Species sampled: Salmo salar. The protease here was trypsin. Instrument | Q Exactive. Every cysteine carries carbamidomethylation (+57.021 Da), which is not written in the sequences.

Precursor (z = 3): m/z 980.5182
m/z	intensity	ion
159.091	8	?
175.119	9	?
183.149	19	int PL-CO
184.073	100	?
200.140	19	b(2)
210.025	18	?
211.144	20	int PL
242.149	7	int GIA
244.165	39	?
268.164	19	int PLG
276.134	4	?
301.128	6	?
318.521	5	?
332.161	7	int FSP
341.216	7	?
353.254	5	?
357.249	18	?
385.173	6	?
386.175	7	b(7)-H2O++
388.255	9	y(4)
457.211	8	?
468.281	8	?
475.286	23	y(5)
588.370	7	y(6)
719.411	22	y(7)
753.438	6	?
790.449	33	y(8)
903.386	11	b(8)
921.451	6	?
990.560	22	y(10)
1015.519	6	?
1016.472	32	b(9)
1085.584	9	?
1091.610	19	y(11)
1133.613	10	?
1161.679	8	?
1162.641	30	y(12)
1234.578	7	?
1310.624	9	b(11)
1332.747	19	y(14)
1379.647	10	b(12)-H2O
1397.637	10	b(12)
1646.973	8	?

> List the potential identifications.
KANTENMNIFFSPLGIATSLAMLSLGAK
Estimated probability: 99%

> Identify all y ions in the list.
y4, y5, y6, y7, y8, y10, y11, y12 and y14.